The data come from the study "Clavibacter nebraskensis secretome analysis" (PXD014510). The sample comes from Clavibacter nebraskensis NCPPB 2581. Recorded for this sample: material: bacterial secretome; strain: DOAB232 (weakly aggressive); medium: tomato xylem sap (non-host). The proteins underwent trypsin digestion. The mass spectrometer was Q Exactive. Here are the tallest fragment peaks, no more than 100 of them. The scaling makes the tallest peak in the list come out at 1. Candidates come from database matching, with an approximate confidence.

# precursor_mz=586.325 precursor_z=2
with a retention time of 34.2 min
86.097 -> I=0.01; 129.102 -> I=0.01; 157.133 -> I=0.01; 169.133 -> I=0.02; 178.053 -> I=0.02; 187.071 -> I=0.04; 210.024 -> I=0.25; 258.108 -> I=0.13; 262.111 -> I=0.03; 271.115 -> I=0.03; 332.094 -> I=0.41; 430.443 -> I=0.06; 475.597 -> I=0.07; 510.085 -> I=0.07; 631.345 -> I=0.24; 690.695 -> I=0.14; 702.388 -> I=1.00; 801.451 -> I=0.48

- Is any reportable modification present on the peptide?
  No modifications to list.

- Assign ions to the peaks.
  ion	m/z
y5	631.345
y6 +A	702.388
y7 +V	801.451
b2 +GE	187.071
b3 +A	258.108
imm. L/I	86.097

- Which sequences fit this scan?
  GEALVASLQQR
Match confidence: 0.99

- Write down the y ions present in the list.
  y5, y6 and y7.